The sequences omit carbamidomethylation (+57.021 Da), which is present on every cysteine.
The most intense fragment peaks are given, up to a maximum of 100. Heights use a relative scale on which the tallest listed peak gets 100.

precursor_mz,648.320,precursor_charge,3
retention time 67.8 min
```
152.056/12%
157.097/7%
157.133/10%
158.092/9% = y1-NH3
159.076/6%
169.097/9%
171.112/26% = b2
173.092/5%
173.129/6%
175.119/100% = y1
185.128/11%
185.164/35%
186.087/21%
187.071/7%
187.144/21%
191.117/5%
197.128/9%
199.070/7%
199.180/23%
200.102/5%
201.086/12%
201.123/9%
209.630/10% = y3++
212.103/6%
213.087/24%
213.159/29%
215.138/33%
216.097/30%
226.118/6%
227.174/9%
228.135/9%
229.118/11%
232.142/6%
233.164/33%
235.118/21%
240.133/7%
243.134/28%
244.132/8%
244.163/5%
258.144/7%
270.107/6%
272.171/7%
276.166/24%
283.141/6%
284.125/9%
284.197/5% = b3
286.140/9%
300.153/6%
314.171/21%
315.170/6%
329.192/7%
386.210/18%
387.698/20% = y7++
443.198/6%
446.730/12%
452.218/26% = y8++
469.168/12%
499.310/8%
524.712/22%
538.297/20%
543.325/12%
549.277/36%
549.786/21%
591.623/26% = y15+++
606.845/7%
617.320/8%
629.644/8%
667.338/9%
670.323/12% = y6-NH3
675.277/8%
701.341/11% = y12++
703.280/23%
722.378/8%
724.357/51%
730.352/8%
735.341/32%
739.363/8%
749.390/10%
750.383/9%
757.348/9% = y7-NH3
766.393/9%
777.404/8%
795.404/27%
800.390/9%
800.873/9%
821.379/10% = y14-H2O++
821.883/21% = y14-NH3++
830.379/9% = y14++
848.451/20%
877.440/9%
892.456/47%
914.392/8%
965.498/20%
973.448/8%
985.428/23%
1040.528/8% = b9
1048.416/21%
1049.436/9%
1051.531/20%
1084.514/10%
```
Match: GLIEEVQRDESGPDSRR, probability 90%
Modifications: none | Chemical formula: C78H131N27O31 | Monoisotopic mass: 1941.9504 Da | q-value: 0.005 | Source protein: Xylose repressor, putative (SPO0860, Q5LV42) | Position in protein: 47-63 | Neutral mass: 1941.938 Da

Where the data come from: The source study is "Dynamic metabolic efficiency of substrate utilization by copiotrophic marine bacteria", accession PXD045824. Species in the dataset: Alteromonas macleodii and Ruegeria pomeroyi DSS-3. Cleavage enzyme: trypsin. What were the spectra measured on? Orbitrap Fusion.